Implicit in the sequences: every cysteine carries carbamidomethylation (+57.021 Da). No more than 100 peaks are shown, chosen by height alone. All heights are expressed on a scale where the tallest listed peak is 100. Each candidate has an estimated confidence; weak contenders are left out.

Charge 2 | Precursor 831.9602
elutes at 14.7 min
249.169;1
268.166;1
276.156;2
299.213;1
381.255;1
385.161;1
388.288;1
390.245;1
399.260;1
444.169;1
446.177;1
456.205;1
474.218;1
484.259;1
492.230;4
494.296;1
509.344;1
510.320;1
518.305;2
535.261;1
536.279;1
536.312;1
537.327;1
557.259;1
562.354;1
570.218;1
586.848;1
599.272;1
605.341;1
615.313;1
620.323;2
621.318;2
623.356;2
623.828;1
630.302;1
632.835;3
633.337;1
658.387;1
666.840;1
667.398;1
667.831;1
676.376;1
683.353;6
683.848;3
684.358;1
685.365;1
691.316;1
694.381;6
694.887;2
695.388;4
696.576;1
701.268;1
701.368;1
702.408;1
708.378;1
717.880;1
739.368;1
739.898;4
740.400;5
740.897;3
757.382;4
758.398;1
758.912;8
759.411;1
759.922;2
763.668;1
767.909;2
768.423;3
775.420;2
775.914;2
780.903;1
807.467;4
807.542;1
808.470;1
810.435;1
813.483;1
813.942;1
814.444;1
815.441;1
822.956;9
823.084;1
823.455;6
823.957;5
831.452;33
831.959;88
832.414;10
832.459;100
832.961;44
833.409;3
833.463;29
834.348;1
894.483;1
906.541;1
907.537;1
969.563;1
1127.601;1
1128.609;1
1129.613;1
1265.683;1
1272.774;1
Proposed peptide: LALTHSALVHKTDEK, 99%
Mods: none
Chemical formula: C73H123N21O23
Calculated monoisotopic mass: 1661.9101 Da
Explained intensity: 76%
Backbone bonds with an ion: 13 of 14
Precursor neutral mass: 1661.906 Da
Explained peaks: 276.156 is y2, 381.255 is b4-H2O, 399.260 is b4, 474.218 is y4-H2O, 492.230 is y4, 518.305 is b5-H2O, 536.312 is b5, 605.341 is b6-H2O, 620.323 is y5, 623.356 is b6, 623.828 is y11-H2O 2+, 632.835 is y11 2+, 633.337 is y11 2+ 13C, 676.376 is b7-H2O, 683.353 is y12 2+, 694.381 is b7, 695.388 is b7 13C, 739.368 is y6-H2O, 739.898 is y13 2+, 740.400 is y13 2+ 13C, 740.897 is y13 2+ 13C2, 757.382 is y6, 758.912 is b14 2+, 759.411 is b14 2+ 13C, 775.420 is y14 2+, 807.467 is b8, 808.470 is b8 13C, 822.956 is prec-H2O 2+, 823.455 is prec-H2O 2+ 13C, 823.957 is prec-H2O 2+ 13C2, 831.959 is prec 2+, 832.459 is prec 2+ 13C, 832.961 is prec 2+ 13C2, 833.463 is prec 2+ 13C3, 906.541 is b9, 907.537 is b9 13C, 1127.601 is y10, 1128.609 is y10 13C, 1129.613 is y10 13C2

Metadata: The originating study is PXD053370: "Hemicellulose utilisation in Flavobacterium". Source species: Flavobacterium sp. F52. Whole-cell proteomics of Flavobacterium strains grown on xyloglucan versus glucose as sole carbon source to identify the machinery for xyloglucan utilisation. Triplicate cultures were compared by label-free quantification, revealing an induced polysaccharide utilisation locus (XyGUL). Sample conditions: strain: DSM2064 (UW101); material: whole cells; medium: minimal A medium with glucose. Proteolysis: trypsin. Measured on Orbitrap Fusion.